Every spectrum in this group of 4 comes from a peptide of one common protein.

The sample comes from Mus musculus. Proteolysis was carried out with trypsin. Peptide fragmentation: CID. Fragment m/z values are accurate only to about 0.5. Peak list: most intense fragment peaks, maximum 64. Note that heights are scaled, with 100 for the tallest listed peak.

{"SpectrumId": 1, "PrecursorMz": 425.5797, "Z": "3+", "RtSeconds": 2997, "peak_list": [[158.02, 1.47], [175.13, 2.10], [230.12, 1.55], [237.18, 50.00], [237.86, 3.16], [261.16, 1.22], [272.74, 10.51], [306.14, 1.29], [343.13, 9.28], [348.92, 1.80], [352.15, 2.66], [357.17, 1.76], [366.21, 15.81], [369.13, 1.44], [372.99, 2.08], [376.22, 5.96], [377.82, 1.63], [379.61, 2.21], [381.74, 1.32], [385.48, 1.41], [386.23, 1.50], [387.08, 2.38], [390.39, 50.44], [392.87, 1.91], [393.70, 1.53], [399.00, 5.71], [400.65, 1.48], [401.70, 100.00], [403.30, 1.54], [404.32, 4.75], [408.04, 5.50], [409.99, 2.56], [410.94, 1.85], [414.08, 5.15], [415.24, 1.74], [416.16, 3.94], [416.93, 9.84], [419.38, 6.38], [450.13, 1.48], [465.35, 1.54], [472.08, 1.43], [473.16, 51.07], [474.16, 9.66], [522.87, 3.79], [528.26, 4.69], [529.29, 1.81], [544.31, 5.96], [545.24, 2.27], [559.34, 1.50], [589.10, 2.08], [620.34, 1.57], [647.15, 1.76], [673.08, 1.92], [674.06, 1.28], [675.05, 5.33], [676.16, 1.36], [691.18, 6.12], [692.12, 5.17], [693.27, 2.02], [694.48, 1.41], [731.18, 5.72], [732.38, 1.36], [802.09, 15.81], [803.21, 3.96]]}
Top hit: [TMT6plex]-NNSWAPK[TMT6plex]
Reliability: 0.95
Competing matches: none
Peak annotations: 376.22: y1, 473.16: y2, 237.18: y2²⁺, 544.31: y3, 272.74: y3²⁺, 731.18: b4, 802.09: b5, 401.70: b5²⁺, 366.21: b4²⁺ or y4²⁺, 474.16: y2 iso1, 803.21: b5 iso1

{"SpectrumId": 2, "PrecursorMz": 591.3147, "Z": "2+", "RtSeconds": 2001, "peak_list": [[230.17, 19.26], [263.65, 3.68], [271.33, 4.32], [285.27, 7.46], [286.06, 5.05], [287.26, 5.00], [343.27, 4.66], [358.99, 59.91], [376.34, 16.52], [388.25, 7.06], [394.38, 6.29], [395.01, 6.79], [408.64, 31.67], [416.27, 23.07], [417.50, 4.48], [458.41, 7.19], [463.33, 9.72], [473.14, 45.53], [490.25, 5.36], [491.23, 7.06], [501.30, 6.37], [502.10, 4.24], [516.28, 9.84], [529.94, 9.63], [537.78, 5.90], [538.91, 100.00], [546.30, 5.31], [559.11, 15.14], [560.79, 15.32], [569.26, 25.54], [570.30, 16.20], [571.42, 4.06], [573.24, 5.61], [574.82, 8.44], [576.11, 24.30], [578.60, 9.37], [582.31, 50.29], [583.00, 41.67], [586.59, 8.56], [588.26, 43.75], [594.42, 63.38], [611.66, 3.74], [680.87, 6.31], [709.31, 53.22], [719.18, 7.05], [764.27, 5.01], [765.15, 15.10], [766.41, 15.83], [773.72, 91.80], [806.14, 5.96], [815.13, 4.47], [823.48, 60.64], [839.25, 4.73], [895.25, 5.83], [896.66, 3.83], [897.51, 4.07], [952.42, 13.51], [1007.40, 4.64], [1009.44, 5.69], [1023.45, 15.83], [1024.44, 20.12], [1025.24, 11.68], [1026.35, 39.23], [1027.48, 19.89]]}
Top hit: [TMT6plex]-GEGDMSK[TMT6plex]
Reliability: 0.99
Competing matches: none
Peak annotations: 376.34: y1, 463.33: y2, 594.42: y3, 709.31: y4, 766.41: y5, 416.27: b2, 473.14: b3, 588.26: b4, 719.18: b5, 388.25: a2, 582.31: parent-H2O²⁺

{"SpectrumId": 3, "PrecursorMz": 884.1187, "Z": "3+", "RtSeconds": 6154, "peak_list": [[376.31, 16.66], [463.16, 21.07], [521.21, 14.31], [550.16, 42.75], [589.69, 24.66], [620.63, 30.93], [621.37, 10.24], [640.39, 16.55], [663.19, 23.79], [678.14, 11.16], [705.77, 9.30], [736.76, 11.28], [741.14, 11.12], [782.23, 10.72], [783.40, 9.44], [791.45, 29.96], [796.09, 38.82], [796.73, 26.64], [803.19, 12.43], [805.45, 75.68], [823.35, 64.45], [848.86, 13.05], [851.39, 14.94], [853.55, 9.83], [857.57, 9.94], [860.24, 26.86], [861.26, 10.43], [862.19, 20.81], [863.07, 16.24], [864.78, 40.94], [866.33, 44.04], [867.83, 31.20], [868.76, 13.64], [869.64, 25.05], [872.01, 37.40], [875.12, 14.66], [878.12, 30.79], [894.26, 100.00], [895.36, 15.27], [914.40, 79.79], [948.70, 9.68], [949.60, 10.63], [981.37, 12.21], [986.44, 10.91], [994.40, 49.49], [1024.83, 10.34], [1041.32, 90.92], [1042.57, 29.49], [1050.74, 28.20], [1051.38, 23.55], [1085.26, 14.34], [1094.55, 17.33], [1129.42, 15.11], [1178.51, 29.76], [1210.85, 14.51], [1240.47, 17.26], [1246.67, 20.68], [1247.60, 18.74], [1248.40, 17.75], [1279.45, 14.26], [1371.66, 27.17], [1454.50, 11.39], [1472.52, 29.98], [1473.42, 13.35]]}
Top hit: [TMT6plex]-YGVESIYQAMTHFAC[Carbamidomethyl]LSSK[TMT6plex]
Reliability: 0.99
Competing matches: none
Peak annotations: 463.16: y2, 550.16: y3, 663.19: y4, 823.35: y5, 894.26: y6, 1178.51: y8, 589.69: y8²⁺, 1279.45: y9, 640.39: y9²⁺, 705.77: y10²⁺, 741.14: y11²⁺, 678.14: b4, 1240.47: b9, 620.63: b9²⁺, 1472.52: b11, 736.76: b11²⁺, 914.40: b14²⁺, 994.40: b15²⁺, 1050.74: b16²⁺, 1094.55: b17²⁺, 860.24: b6-H2O, 1454.50: b11-H2O, 805.45: y12²⁺ or b12²⁺, 1041.32: y7 or b7, 878.12: parent-H2O³⁺, 861.26: b6-H2O iso1, 895.36: y6 iso1, 1473.42: b11 iso1

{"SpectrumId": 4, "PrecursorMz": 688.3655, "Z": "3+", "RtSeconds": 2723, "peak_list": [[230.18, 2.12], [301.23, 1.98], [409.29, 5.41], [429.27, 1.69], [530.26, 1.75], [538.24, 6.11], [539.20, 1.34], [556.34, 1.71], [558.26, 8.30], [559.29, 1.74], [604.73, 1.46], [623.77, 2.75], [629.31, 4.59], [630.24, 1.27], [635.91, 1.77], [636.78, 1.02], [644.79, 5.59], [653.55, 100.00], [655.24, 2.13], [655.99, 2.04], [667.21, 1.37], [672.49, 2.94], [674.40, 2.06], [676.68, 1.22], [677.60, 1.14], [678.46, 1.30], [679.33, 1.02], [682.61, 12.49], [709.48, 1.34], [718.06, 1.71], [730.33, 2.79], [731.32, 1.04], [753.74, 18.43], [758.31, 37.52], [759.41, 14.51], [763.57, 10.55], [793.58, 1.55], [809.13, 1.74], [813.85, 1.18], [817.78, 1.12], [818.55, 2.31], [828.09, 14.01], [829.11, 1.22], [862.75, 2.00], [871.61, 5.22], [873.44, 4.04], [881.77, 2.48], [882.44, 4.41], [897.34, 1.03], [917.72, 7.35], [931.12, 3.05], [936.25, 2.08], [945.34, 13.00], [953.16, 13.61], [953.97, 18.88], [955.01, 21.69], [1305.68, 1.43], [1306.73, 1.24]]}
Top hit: [TMT6plex]-AQEAEPPK[TMT6plex]SEESFR
Reliability: 0.99
Competing matches: none
Peak annotations: 409.29: y3, 538.24: y4, 1305.68: y9, 653.55: y9²⁺, 753.74: y11²⁺, 882.44: y13²⁺, 558.26: b3, 629.31: b4, 758.31: b5, 655.24: b8²⁺, 763.57: b10²⁺, 828.09: b11²⁺, 871.61: b12²⁺, 945.34: b13²⁺, 730.33: a5, 682.61: parent-H2O³⁺, 539.20: y4 iso1, 559.29: b3 iso1, 630.24: b4 iso1, 759.41: b5 iso1, 1306.73: y9 iso1

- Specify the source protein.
  Protein unc-13 homolog A (Unc13a, Q4KUS2).